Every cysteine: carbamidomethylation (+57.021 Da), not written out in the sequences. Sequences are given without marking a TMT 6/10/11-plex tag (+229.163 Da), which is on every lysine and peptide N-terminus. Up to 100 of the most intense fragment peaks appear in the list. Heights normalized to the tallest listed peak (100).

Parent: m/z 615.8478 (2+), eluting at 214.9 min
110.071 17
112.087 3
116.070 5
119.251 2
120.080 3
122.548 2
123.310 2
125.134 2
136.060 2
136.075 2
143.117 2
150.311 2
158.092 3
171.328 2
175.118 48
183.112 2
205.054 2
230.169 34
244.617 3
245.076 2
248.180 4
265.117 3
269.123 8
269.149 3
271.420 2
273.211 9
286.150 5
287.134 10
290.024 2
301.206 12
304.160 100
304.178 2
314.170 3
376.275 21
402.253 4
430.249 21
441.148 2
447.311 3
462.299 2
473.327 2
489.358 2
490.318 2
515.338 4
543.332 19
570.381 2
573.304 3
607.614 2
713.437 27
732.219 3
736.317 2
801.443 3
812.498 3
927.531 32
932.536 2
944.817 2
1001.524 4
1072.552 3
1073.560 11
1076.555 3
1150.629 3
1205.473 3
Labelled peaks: y1+ +R (175.118), y2+ +E (304.160), y7+ (801.443), b1+ +A (301.206), b2+ +E (430.249), b3+ +L (543.332), b5+ +AV (713.437), b6+ +V (812.498), b7+ +D (927.531), y1-NH3+ (158.092), y2-H2O+ (286.150), y2-NH3+ (287.134), a1+ (273.211), a2+ (402.253), a3+ (515.338), int. DE (245.076), int. ELA (314.170), imm R-NH3 (112.087), whole tag (230.169)
Possible peptides:
1. AELAVVDER	near certain, 99%
Error: -0.7 ppm
Intensity explained: 69%
Cleavages seen: 7 of 8
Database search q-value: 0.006
Species: Chlamydomonas reinhardtii

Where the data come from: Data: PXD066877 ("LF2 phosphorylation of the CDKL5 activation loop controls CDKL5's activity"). Biological source: Chlamydomonas reinhardtii. Experimental condition: method: TMT 6-plex, Q Exactive Plus. Cleaved with trypsin. The data were collected using HCD fragmentation.